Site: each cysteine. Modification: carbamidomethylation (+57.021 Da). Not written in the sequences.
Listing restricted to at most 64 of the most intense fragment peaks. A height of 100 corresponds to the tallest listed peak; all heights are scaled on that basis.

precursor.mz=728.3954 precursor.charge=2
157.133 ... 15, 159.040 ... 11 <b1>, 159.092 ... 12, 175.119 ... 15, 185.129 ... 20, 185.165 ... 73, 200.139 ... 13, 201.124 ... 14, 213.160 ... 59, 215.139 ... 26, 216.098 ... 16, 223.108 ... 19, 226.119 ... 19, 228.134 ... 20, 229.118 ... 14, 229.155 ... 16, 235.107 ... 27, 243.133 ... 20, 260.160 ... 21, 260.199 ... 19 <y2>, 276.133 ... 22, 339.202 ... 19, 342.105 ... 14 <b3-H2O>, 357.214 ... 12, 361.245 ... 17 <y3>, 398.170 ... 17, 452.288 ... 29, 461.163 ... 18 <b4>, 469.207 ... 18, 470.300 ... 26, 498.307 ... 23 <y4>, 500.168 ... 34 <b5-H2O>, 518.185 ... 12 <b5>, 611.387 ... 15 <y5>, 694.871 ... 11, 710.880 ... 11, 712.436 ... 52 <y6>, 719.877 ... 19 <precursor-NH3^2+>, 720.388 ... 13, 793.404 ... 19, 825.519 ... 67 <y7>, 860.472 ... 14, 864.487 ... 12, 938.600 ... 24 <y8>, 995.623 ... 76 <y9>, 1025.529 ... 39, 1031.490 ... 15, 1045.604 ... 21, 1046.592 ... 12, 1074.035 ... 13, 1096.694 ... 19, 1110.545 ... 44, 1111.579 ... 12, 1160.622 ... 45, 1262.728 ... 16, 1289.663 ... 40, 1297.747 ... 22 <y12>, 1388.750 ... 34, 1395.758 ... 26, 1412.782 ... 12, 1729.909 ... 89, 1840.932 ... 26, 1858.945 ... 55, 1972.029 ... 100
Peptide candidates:
1. [Carbamyl]-DSNTGLLTLHTLK | fairly high
Modifications: carbamylation on the N-terminus | Molecular formula: C62H106N18O22 | Precursor mass error: +2.3 ppm | Explained intensity: 25% | Bond coverage: 9 of 12 | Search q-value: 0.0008 | Source protein: Glutathione reductase (NEMVEDRAFT_v1g164144, A7RYC0) | Residues: 238-250 | Taxon: Nematostella vectensis | Precursor neutral mass: 1454.776 Da | Stretches of unproven order: S2-T4, L12-K13

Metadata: The specimen is from Nematostella vectensis. Proteins were subjected to digestion with trypsin. These spectra were measured on Q Exactive. Note that fragments of known charge are reported as if singly charged.